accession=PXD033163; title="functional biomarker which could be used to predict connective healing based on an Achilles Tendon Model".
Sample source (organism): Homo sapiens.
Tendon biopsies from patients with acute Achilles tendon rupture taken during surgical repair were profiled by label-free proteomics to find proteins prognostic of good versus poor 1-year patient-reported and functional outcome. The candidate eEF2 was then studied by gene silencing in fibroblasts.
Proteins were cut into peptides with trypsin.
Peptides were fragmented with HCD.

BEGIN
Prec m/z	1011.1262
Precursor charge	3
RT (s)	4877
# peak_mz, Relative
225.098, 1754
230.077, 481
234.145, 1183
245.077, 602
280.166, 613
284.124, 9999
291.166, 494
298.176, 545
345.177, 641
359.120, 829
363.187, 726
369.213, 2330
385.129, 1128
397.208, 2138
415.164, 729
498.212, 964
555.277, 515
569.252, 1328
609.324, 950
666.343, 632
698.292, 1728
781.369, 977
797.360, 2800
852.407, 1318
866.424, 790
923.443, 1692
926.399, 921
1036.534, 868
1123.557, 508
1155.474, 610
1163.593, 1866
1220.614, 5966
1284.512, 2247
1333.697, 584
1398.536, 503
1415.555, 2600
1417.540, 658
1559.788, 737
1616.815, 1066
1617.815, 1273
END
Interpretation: SHC(+57.02)IAEVENDEMPADLPSLAAD(+57.02)FVESK, 70%
Fragment annotation: 225.098 -> b2, 230.077 -> int. ND, 234.145 -> y2, 245.077 -> int. DE, 280.166 -> int. LPS-H2O, 284.124 -> int. PAD, 298.176 -> int. LPS, 345.177 -> y3-H2O, 359.120 -> int. END, 363.187 -> y3, 369.213 -> int. PSLA, 385.129 -> b3, 397.208 -> int. PADL, 415.164 -> int. MPAD, 498.212 -> b4, 569.252 -> b5, 609.324 -> y5, 698.292 -> b6, 781.369 -> y6, 797.360 -> b7, 852.407 -> y7, 923.443 -> y8, 926.399 -> b8, 1036.534 -> y9, 1123.557 -> y10, 1155.474 -> b10, 1220.614 -> y11, 1284.512 -> b11, 1333.697 -> y12, 1398.536 -> b12-NH3, 1415.555 -> b12, 1616.815 -> y15, 1617.815 -> y15+i